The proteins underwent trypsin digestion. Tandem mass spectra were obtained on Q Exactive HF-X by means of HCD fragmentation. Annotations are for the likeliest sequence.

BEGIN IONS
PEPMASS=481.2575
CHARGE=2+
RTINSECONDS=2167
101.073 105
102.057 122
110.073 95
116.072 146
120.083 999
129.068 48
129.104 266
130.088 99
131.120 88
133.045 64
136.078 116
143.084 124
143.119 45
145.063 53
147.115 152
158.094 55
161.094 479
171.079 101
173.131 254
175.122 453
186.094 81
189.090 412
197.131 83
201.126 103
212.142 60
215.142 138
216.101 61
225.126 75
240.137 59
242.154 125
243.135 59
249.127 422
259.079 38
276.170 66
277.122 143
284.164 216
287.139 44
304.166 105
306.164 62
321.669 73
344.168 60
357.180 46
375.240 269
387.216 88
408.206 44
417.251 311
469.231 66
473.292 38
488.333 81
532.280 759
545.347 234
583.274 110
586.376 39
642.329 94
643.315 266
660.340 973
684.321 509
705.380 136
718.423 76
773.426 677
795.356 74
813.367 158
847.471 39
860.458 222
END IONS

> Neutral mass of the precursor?
960.500 Da, i.e. (m/z − 1.00728) × 2.

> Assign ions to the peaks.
{"y1 +R": 175.122, "y2 +E": 304.166, "y3 +I": 417.251, "y4 +D": 532.280, "y5 +Q": 660.340, "y6 +L": 773.426, "y6^2": 387.216, "y7 +S": 860.458, "b2 +TS": 189.090, "y1-17": 158.094, "y2-17": 287.139, "y5-18": 642.329, "y5-17": 643.315, "y5-18^2": 321.669, "b2-18": 171.079, "b3-18": 284.164, "a2": 161.094, "SL-28 internal": 173.131, "SL internal": 201.126, "IE-28 internal": 215.142, "IE-18 internal": 225.126, "LQ internal": 242.154, "IE internal": 243.135, "LQD internal": 357.180, "imm. Q": 101.073, "imm. E": 102.057}

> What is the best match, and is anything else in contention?
TSLQDIER
Match confidence: near certain

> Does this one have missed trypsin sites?
Zero.

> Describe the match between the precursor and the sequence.
Against the calculated m/z of 481.2511, the error is +13.3 ppm.

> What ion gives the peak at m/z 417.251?
m/z 417.251 is due to y3, that is, the last 3 residues (IER), charge 1+.